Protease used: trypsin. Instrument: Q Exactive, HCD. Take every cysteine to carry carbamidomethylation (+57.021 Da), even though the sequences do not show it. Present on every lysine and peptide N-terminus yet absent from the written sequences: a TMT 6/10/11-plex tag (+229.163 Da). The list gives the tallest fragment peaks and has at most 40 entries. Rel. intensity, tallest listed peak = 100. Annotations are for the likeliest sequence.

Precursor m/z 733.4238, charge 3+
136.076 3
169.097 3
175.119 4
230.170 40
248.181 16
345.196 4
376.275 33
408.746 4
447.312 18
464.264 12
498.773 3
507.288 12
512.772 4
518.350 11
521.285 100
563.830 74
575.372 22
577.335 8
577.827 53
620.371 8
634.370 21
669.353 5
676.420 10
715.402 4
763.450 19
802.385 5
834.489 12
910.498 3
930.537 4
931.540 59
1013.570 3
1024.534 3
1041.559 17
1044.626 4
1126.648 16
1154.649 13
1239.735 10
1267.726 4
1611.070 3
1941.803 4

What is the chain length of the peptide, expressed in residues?
It has 18 residues.

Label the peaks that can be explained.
{"y1": 376.28, "y2": 447.31, "y3": 518.35, "y4": 575.37, "y5": 676.42, "y6": 763.45, "y7": 834.49, "y8": 931.54, "y9": 1044.63, "b1": 345.20, "b7²⁺": 464.26, "b8": 1041.56, "b8²⁺": 521.29, "b9": 1154.65, "b9²⁺": 577.83, "b10": 1267.73, "b10²⁺": 634.37, "y7-H2O²⁺": 408.75, "b5-NH3": 669.35, "b7-NH3": 910.50, "b8-NH3": 1024.53, "b8-NH3²⁺": 512.77, "a8": 1013.57, "a9": 1126.65, "a10": 1239.74, "int(PA)": 169.10, "whole tag": 230.17}

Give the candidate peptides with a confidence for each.
DGRGALQNIIPASTGAAK (confidence 99%)

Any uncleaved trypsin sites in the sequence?
1; cleavage was missed after R3.

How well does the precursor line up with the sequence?
The error is -4.0 ppm, given a calculated m/z of 733.4268.

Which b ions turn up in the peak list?
b1, b7, b8, b9 and b10.